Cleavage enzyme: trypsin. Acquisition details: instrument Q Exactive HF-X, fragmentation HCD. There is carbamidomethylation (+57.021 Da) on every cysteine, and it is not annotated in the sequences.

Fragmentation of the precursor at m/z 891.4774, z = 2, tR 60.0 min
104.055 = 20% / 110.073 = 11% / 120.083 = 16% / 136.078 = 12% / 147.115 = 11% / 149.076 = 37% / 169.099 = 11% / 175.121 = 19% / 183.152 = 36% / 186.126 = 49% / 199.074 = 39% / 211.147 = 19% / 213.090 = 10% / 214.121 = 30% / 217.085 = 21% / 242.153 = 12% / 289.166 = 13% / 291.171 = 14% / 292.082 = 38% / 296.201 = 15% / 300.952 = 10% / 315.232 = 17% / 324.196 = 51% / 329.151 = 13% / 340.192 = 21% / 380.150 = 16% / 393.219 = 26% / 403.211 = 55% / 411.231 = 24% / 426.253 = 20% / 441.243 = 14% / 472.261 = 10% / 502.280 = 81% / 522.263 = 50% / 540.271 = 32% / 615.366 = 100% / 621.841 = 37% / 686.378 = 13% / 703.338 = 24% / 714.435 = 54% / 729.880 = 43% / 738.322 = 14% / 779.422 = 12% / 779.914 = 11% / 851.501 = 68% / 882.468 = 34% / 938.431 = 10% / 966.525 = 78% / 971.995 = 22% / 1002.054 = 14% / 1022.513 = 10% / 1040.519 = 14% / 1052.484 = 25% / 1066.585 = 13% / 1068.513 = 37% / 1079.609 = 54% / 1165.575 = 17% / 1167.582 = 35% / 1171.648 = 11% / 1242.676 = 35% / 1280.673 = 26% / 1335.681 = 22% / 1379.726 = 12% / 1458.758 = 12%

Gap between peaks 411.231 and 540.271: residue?
The gap equals 129.040 and corresponds to glutamate (E), which has a residue mass of 129.043.

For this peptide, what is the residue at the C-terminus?
Arginine, i.e. R.

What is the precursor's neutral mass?
1780.940 Da = 2 × (m/z − 1.00728).

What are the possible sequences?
{"[Gln->pyro-Glu]-QLVSEYLDHVIVNNR": "99%"}

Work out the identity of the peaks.
110.073: imm H, 136.078: imm Y, 175.121: y1, 186.126: int VN-CO, 199.074: int SE-H2O, 214.121: int VN, 217.085: int SE, 289.166: y2, 296.201: a3, 324.196: b3, 380.150: int SEY, 393.219: b4-H2O, 403.211: y3, 411.231: b4, 426.253: y7 2+, 502.280: y4, 522.263: b5-H2O, 540.271: b5, 615.366: y5, 621.841: y10 2+, 703.338: b6, 714.435: y6, 729.880: y12 2+, 779.422: y13 2+, 851.501: y7, 882.468: precursor-H2O 2+, 966.525: y8, 1040.519: a9, 1068.513: b9, 1079.609: y9, 1167.582: b10, 1242.676: y10, 1280.673: b11, 1458.758: y12

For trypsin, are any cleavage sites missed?
None.

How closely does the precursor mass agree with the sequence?
The calculated value is m/z 891.4627, and the resulting error is +16.5 ppm.

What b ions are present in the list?
b3, b4, b5, b6, b9, b10 and b11.